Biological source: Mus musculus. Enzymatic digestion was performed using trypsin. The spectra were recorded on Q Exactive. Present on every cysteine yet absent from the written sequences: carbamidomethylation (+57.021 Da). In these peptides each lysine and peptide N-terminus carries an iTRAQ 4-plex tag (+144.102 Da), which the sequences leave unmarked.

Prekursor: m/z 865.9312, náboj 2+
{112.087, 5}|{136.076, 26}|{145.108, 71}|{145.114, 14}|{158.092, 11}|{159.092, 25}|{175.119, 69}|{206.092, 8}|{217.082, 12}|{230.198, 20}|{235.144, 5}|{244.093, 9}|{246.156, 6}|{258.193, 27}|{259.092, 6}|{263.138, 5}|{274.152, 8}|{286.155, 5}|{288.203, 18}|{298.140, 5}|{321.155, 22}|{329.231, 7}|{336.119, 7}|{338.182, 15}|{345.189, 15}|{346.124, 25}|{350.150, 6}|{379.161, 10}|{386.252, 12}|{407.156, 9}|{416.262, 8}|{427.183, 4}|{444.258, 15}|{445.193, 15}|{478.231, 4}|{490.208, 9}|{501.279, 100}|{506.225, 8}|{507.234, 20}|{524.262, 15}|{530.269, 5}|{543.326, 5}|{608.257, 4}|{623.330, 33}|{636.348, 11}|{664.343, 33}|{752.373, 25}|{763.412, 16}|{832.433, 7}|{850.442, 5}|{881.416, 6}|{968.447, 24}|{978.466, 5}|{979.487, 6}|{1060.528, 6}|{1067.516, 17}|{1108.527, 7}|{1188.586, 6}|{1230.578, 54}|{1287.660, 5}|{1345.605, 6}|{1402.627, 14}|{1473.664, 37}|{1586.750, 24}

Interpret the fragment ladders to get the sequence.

A precursor at m/z 865.9312 with charge 2+ means a neutral mass of 1729.848 Da.

Take water plus a proton (19.018) as the start and read the y series from the C-terminus:
y1 175.119: +156.101 = R
y2 338.182: +163.063 = Y
y3 524.262: +186.080 = W
y4 623.330: +99.068 = V
y5 752.373: +129.043 = E
y6 881.416: +129.043 = E
y7 968.447: +87.031 = S
y8 1067.516: +99.069 = V
y9 1230.578: +163.062 = Y
y10 1345.605: +115.027 = D
y11 1402.627: +57.022 = G
y12 1473.664: +71.037 = A
From the last y ion up to MH+: 257.19 = L/I with the terminal +144.10

Series: b; read from: N-terminus; start: a proton (1.007):
b1 258.193: +257.186 = L/I with the terminal +144.10
b2 329.231: +71.038 = A
b3 386.252: +57.021 = G
b4 501.279: +115.027 = D
b5 664.343: +163.064 = Y
b6 763.412: +99.069 = V
b7 850.442: +87.030 = S
b8 979.487: +129.045 = E
b9 1108.527: +129.040 = E

Spectrum assigned to IAGDYVSEEVWYR (calc. 1729.843 Da). The ladders do not distinguish L from I.

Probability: 99%
Fragment annotation:
m/z 112.087: imm(R-NH3)
m/z 136.076: imm(Y)
m/z 145.108: cleaved tag
m/z 158.092: y1-NH3
m/z 159.092: imm(W)
m/z 175.119: y1
m/z 217.082: int. SE
m/z 230.198: a1
m/z 235.144: int. YV-CO
m/z 244.093: int. AGD
m/z 258.193: b1
m/z 259.092: int. EE
m/z 263.138: int. YV
m/z 286.155: int. VW
m/z 321.155: y2-NH3
m/z 329.231: b2
m/z 336.119: int. GDY
m/z 338.182: y2
m/z 346.124: int. SEE
m/z 350.150: int. WY
m/z 386.252: b3
m/z 407.156: int. AGDY
m/z 445.193: int. VSEE
m/z 501.279: b4
m/z 507.234: y3-NH3
m/z 524.262: y3
m/z 623.330: y4
m/z 636.348: a5
m/z 664.343: b5
m/z 752.373: y5
m/z 763.412: b6
m/z 832.433: b7-H2O
m/z 850.442: b7
m/z 881.416: y6
m/z 968.447: y7
m/z 979.487: b8
m/z 1067.516: y8
m/z 1108.527: b9
m/z 1230.578: y9
m/z 1345.605: y10
m/z 1402.627: y11
m/z 1473.664: y12